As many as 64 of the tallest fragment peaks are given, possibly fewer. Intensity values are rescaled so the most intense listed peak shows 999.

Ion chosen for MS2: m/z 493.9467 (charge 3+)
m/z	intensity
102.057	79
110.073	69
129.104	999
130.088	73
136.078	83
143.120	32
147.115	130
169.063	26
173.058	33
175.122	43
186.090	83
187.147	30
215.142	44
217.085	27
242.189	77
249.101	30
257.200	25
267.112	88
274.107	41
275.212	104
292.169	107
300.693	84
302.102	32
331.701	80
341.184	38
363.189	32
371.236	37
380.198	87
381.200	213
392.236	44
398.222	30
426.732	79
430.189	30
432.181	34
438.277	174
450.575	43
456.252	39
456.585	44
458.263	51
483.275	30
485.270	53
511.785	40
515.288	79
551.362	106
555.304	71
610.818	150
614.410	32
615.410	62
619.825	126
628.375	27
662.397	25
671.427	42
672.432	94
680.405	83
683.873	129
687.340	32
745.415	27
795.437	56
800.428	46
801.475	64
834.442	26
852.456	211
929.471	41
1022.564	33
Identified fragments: y1 +K at 147.12, y2 +K at 275.21, y3 +Y at 438.28, y4 +I at 551.36, y5 +E at 680.41, y6 +D at 795.44, y6(2+) at 398.22, y7 +G at 852.46, y7(2+) at 426.73, y8(2+) +L at 483.28, y9 +G at 1022.56, y9(2+) at 511.79, y10(2+) +S at 555.30, y11(2+) +E at 619.83, y12(2+) +K at 683.87, y12(3+) at 456.25, b2 +LK at 242.19, b3 +E at 371.24, b4 +S at 458.26, b5 +G at 515.29, b6 +L at 628.38, b8 +GD at 800.43, b9 +E at 929.47, y1-H2O at 129.10, y1-NH3 at 130.09, y2-H2O at 257.20, y5-H2O at 662.40, y5-H2O(2+) at 331.70, y7-H2O at 834.44, y11-H2O(2+) at 610.82, GD internal at 173.06, ES internal at 217.09, ESG internal at 274.11, YK internal at 292.17, GDE internal at 302.10, immonium E at 102.06, immonium Y at 136.08, y12(3+) 13C at 456.59
Leading candidate: LKESGLGDEIYKK, probability 0.50; or LKESGIGDEIYKK, probability 0.50
The sequence fits with Ile and with Leu.
Observed mass: 1478.818 Da

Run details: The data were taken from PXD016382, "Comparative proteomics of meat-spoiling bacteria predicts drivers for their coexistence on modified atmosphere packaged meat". Sample details: material: bacterial cells; medium: meat simulation medium; time: exponential growth phase. The proteins had been digested by trypsin. The measurements used Q Exactive HF-X as the mass spectrometer and HCD for fragmentation.